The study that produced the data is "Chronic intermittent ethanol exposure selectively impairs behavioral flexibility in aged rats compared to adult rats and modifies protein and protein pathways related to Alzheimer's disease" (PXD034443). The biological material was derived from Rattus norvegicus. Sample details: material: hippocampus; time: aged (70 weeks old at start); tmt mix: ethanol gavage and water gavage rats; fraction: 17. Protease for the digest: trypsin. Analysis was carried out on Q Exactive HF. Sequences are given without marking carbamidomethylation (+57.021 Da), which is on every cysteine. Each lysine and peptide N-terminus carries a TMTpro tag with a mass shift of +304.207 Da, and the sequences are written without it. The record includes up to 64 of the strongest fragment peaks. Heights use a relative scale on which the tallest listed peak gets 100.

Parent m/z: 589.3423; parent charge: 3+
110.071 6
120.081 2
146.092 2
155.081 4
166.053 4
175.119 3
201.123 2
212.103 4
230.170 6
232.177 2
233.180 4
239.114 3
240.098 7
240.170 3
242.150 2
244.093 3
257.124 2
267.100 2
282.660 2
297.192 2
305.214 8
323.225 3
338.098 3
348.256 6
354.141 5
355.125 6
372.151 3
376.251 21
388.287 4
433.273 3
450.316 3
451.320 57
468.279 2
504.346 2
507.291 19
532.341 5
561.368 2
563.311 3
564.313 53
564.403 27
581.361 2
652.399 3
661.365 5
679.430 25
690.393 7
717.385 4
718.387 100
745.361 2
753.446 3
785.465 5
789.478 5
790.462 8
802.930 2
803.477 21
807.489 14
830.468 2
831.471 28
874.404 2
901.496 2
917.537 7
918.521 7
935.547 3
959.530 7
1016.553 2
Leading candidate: AMGPGIQQDIK (confidence 99%)
Modifications: only the fixed ones | Calculated monoisotopic mass: 1765.0053 Da | Precursor error: -0.1 ppm | Bond coverage: 10 of 10 | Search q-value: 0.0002 | From protein: Serine/threonine-protein kinase mTOR (Mtor, P42346) | Protein positions: 492-502 | Species: Rattus norvegicus | Observed mass: 1765.005 Da
Matched peaks:
y1 451.320
y2 564.403
y3 679.430
y4 807.489
y5 935.547
y5(2+) 468.279
b1 376.251
b2 507.291
b3 564.313
b4 661.365
b5 718.387
b6 831.471
b7 959.530
y4-H2O 789.478
y4-NH3 790.462
y5-H2O 917.537
y5-NH3 918.521
a1 348.256
a5 690.393
a6 803.477
int GP 155.081
int GPG 212.103
int IQ 242.150
int QD 244.093
int QQ 257.124
int QQD 372.151
whole tag 305.214